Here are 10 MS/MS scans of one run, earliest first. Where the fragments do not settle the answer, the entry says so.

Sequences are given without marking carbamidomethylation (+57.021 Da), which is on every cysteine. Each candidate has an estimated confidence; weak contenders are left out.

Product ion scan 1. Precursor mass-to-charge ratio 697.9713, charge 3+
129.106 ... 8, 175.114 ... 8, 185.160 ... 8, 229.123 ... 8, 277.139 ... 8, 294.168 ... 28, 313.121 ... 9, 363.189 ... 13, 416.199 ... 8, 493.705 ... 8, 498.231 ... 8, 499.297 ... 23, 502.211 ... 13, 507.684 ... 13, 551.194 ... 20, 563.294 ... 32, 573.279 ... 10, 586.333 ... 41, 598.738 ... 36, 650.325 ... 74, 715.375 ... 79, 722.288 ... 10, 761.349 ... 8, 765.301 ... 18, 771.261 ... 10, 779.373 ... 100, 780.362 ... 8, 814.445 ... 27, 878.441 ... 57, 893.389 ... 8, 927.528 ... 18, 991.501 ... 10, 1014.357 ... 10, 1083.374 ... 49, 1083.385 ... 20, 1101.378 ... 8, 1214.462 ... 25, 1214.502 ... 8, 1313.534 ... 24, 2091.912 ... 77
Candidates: {"RHS(+79.97)YM(+15.99)GGESLVESGALM(+15.99)R": "65%", "RHSY(+79.97)M(+15.99)GGESLVESGALM(+15.99)R": "30%"}
Same sequence; the site is what is uncertain.
Ions assigned for the first candidate:
m/z 563.294: y5
m/z 650.325: y6
m/z 779.373: y7
m/z 878.441: y8
m/z 294.168: b2
m/z 771.261: b5
m/z 1014.357: b8
m/z 507.684: b8(2+)
m/z 1101.378: b9
m/z 551.194: b9(2+)
m/z 1214.462: b10
m/z 1313.534: b11
m/z 765.301: b13(2+)
m/z 499.297: y5-CH4SO
m/z 586.333: y6-CH4SO
m/z 715.375: y7-CH4SO
m/z 761.349: y7-H2O
m/z 814.445: y8-CH4SO
m/z 927.528: y9-CH4SO
m/z 277.139: b2-NH3
m/z 363.189: b3-H3PO4
m/z 1083.374: b9-H2O
m/z 502.211: b9-H3PO4(2+)
m/z 598.738: b10-H2O(2+)
m/z 780.362: b15-H3PO4(2+)

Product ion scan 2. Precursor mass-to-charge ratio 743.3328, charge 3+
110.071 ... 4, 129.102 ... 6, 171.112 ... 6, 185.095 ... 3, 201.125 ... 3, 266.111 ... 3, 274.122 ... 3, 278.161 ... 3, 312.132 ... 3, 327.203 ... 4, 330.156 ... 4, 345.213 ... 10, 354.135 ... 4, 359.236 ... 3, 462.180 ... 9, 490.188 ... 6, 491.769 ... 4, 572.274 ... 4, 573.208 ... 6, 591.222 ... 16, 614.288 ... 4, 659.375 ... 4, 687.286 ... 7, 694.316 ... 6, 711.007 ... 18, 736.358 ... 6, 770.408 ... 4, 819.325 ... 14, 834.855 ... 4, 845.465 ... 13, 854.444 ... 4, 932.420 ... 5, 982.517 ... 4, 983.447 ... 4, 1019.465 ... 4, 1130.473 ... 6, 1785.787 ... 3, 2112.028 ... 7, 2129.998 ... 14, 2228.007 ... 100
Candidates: {"(-17.03)-QDGS(+79.97)HTVEISEHSVVSQPTK": "60%", "(-17.03)-QDGSHT(+79.97)VEISEHSVVSQPTK": "25%"}
Same sequence; the site is what is uncertain.
Ions assigned for the first candidate:
m/z 345.213: y3
m/z 659.375: y6
m/z 845.465: y8
m/z 982.517: y9
m/z 491.769: y9(2+)
m/z 770.408: y14(2+)
m/z 834.855: b15(2+)
m/z 129.102: y1-H2O
m/z 327.203: y3-H2O
m/z 591.222: b6-H3PO4
m/z 819.325: b8-H3PO4
m/z 932.420: b9-H3PO4
m/z 1785.787: b17-H3PO4
m/z 110.071: H immonium

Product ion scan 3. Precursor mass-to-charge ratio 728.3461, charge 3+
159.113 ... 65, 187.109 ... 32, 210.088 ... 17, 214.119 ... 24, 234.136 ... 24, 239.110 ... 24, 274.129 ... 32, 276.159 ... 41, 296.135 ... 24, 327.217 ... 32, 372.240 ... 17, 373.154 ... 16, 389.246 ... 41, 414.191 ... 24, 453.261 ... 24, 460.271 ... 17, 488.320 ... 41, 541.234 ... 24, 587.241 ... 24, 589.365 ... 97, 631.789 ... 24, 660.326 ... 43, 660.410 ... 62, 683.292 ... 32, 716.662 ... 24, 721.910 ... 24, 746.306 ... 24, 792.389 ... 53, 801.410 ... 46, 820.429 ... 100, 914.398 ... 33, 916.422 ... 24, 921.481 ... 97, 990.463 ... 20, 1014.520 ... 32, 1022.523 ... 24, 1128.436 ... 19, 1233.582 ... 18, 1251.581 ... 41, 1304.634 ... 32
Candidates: {"SVASSTNDVAGDGTTCATVLTR": "90%"}
Theoretical neutral mass: 2182.0172 Da
Ions assigned:
m/z 389.246: y3
m/z 488.320: y4
m/z 589.365: y5
m/z 660.410: y6
m/z 820.429: y7
m/z 921.481: y8
m/z 1022.523: y9
m/z 1251.581: y12
m/z 187.109: b2
m/z 1233.582: y12-H2O
m/z 1304.634: y13-H2O
m/z 990.463: y20-NH3(2+)
m/z 414.191: b5-H2O
m/z 159.113: a2

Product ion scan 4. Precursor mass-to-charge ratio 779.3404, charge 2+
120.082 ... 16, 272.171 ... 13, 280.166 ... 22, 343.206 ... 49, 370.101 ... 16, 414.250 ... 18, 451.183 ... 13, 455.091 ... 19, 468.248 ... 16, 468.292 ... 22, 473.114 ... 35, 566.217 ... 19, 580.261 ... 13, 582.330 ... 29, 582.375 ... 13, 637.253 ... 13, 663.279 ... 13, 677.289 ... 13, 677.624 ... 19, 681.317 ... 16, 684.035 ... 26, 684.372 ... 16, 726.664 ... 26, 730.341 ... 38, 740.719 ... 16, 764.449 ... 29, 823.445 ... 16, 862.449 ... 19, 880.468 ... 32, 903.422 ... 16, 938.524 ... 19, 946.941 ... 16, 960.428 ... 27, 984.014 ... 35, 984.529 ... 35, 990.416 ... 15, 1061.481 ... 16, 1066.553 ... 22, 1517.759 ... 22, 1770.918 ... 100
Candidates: {"FDSFT(+79.97)GPGSPAAPAR": "50%", "FDSFTGPGS(+79.97)PAAPAR": "35%"}
Same sequence; the site is what is uncertain.
Ions assigned for the first candidate:
m/z 343.206: y3
m/z 414.250: y4
m/z 582.330: y6
m/z 823.445: y9
m/z 880.468: y10
m/z 1061.481: y11
m/z 468.248: y5-NH3
m/z 862.449: y10-H2O
m/z 637.253: b6-H3PO4
m/z 730.341: prec-H3PO4(2+)
m/z 120.082: F immonium

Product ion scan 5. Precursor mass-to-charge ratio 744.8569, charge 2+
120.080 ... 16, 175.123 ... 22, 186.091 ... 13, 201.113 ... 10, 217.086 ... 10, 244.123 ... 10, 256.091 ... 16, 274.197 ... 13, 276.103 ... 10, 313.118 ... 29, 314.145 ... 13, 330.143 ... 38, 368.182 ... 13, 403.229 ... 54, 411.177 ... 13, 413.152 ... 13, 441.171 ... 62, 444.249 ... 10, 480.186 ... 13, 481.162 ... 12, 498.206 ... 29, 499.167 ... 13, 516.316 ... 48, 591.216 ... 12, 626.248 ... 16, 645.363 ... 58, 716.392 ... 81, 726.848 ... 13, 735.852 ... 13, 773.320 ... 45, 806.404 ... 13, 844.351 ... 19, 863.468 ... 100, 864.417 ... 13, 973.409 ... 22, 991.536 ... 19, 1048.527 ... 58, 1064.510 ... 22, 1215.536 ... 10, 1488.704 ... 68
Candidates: {"(-17.03)-QSGGQGQFAEIEVR": "99%"}
Theoretical neutral mass: 1487.7005 Da
Ions assigned:
m/z 403.229: y3
m/z 516.316: y4
m/z 645.363: y5
m/z 716.392: y6
m/z 863.468: y7
m/z 991.536: y8
m/z 1048.527: y9
m/z 256.091: b3
m/z 313.118: b4
m/z 441.171: b5
m/z 626.248: b7
m/z 773.320: b8
m/z 844.351: b9
m/z 973.409: b10
m/z 1215.536: b12
m/z 480.186: b6-H2O
m/z 481.162: b6-NH3
m/z 735.852: prec-H2O(2+)
m/z 1488.704: prec
m/z 314.145: internal QGQ
m/z 330.143: internal SGGQ
m/z 120.080: F immonium

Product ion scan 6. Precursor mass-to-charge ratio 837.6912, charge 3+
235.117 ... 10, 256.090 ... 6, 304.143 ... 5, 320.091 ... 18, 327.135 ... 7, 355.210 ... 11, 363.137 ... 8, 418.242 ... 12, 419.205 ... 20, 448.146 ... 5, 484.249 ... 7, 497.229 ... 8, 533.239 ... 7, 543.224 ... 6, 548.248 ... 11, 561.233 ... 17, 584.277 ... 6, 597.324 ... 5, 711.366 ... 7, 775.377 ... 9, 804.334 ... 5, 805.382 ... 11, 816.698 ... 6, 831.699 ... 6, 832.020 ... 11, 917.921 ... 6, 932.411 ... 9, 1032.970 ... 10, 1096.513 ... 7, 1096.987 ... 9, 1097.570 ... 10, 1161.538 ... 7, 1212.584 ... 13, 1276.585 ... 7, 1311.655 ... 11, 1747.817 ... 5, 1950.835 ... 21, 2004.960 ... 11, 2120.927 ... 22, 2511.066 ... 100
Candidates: {"GDM(+15.99)AGLSSS(+79.97)PHVDGSLENLEPM(+15.99)R": "80%", "GDM(+15.99)AGLSS(+79.97)SPHVDGSLENLEPM(+15.99)R": "15%"}
Same sequence; the site is what is uncertain.
Ions assigned for the first candidate:
m/z 419.205: y3
m/z 548.248: y4
m/z 775.377: y6
m/z 1161.538: y10
m/z 1276.585: y11
m/z 805.382: y14(2+)
m/z 932.411: y16(2+)
m/z 1950.835: y17
m/z 2120.927: y19
m/z 320.091: b3
m/z 448.146: b5
m/z 561.233: b6
m/z 804.334: b16(2+)
m/z 304.143: y2-H2O
m/z 355.210: y3-CH4SO
m/z 484.249: y4-CH4SO
m/z 1212.584: y11-CH4SO
m/z 1311.655: y12-CH4SO
m/z 256.090: b3-CH4SO
m/z 543.224: b6-H2O
m/z 533.239: a6
m/z 831.699: prec-H2O(3+)
m/z 832.020: prec-NH3(3+)
m/z 2511.066: prec

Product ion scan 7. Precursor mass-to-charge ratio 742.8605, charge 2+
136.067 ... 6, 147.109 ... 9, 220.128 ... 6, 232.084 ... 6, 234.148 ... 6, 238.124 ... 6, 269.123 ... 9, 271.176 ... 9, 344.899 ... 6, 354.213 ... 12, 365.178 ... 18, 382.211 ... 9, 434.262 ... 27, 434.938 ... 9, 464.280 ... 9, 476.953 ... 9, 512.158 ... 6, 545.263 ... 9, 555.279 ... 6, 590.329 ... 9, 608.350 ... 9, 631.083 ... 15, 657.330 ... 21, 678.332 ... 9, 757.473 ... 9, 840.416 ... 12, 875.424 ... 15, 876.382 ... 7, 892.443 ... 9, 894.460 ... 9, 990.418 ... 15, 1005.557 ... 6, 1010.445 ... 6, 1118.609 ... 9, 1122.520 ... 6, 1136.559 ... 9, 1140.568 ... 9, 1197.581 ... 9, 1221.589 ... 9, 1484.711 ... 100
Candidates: {"GNPLLNSTGS(+79.97)FAVK": "80%", "GNPLLNS(+79.97)TGSFAVK": "10%", "GNPLLNST(+79.97)GSFAVK": "5%"}
Same sequence; the site is what is uncertain.
Ions assigned for the first candidate:
m/z 464.280: y4
m/z 876.382: y8
m/z 990.418: y9
m/z 657.330: y12(2+)
m/z 269.123: b3
m/z 382.211: b4
m/z 590.329: y6-H3PO4
m/z 892.443: y9-H3PO4
m/z 1118.609: y11-H3PO4
m/z 608.350: y12-H3PO4(2+)
m/z 365.178: b4-NH3
m/z 354.213: a4
m/z 1484.711: prec

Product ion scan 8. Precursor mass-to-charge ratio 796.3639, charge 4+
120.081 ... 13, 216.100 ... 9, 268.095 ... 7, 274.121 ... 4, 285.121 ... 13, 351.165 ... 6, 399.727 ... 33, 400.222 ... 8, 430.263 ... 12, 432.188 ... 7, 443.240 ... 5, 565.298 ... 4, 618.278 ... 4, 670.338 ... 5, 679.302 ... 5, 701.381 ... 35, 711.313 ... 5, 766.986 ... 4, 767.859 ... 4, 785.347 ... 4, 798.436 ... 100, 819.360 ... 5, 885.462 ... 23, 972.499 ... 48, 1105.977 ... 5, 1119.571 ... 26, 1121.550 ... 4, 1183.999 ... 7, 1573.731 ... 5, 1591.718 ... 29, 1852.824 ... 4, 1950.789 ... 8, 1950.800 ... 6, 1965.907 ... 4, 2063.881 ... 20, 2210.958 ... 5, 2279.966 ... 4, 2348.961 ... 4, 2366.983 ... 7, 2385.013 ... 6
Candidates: {"SQS(+79.97)FGGGGGGATVHSHAFNNLFSSPPSSPVSK": "60%", "SQSFGGGGGGATVHS(+79.97)HAFNNLFSSPPSSPVSK": "10%", "S(+79.97)QSFGGGGGGATVHSHAFNNLFSSPPSSPVSK": "10%", "SQSFGGGGGGAT(+79.97)VHSHAFNNLFSSPPSSPVSK": "5%"}
Same sequence; the site is what is uncertain.
Ions assigned for the first candidate:
m/z 430.263: y4
m/z 701.381: y7
m/z 798.436: y8
m/z 399.727: y8(2+)
m/z 885.462: y9
m/z 443.240: y9(2+)
m/z 972.499: y10
m/z 1119.571: y11
m/z 216.100: b2
m/z 1950.789: b20
m/z 2063.881: b21
m/z 2210.958: b22
m/z 1105.977: b22(2+)
m/z 2385.013: b24
m/z 285.121: b3-H3PO4
m/z 432.188: b4-H3PO4
m/z 1852.824: b20-H3PO4
m/z 1965.907: b21-H3PO4
m/z 2279.966: b23-H2O
m/z 2366.983: b24-H2O
m/z 1183.999: b24-H2O(2+)
m/z 1591.718: prec(2+)
m/z 565.298: internal PPSSPV
m/z 120.081: F immonium

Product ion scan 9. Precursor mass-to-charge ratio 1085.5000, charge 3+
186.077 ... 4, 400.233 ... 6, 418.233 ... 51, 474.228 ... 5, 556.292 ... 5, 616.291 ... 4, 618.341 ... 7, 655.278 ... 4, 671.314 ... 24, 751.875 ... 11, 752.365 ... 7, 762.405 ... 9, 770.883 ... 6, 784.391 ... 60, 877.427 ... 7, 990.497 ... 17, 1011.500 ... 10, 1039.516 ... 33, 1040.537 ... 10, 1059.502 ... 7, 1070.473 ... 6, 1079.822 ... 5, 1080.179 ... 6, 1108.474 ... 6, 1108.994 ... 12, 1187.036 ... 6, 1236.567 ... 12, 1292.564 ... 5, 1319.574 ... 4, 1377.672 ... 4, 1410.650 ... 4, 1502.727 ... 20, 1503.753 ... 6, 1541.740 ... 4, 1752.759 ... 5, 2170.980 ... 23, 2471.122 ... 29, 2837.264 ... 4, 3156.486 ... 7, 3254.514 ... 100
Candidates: {"RGNEVDIPSAPTAS(+79.97)YNPNDSVLDGSSLPSSK": "60%", "RGNEVDIPSAPT(+79.97)ASYNPNDSVLDGSSLPSSK": "30%"}
Same sequence; the site is what is uncertain.
Ions assigned for the first candidate:
m/z 418.233: y4
m/z 618.341: y6
m/z 762.405: y8
m/z 877.427: y9
m/z 990.497: y10
m/z 1502.727: y15
m/z 751.875: y15(2+)
m/z 1108.474: y21(2+)
m/z 2471.122: y24
m/z 556.292: b5
m/z 671.314: b6
m/z 784.391: b7
m/z 1039.516: b10
m/z 1752.759: b16
m/z 2837.264: b27
m/z 1059.502: y21-H3PO4(2+)
m/z 1377.672: b14-H3PO4
m/z 770.883: b15-H3PO4(2+)
m/z 1079.822: prec-NH3(3+)

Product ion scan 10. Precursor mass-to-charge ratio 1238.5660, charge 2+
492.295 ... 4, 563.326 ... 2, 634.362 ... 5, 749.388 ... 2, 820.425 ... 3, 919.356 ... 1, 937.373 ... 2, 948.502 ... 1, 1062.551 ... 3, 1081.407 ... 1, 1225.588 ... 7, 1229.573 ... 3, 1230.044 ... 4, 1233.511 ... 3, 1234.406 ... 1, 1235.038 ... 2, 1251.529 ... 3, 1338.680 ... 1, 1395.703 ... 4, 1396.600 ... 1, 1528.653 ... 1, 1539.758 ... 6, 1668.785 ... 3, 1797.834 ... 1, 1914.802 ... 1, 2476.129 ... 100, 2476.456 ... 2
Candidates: {"EDISSFEEGSGIYNQADAAGFIR": "99%"}
Theoretical neutral mass: 2475.1190 Da
Ions assigned:
m/z 492.295: y4
m/z 563.326: y5
m/z 634.362: y6
m/z 749.388: y7
m/z 820.425: y8
m/z 948.502: y9
m/z 1062.551: y10
m/z 1225.588: y11
m/z 1338.680: y12
m/z 1395.703: y13
m/z 1539.758: y15
m/z 1668.785: y16
m/z 1797.834: y17
m/z 937.373: b8
m/z 1251.529: b12
m/z 1528.653: b14
m/z 919.356: b8-H2O
m/z 1233.511: b12-H2O
m/z 1396.600: b13-H2O
m/z 1229.573: prec-H2O(2+)
m/z 1230.044: prec-NH3(2+)
m/z 2476.129: prec

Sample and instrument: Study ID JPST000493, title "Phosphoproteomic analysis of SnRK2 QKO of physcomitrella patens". Phosphopeptide analysis by LC-MS/MS on a TripleTOF 5600; identification with Mascot and label-free quantification with Skyline. Recorded for this sample: organism: Physcomitrella patens. Proteins were proteolysed with trypsin. Tandem mass spectra were obtained on TripleTOF 5600.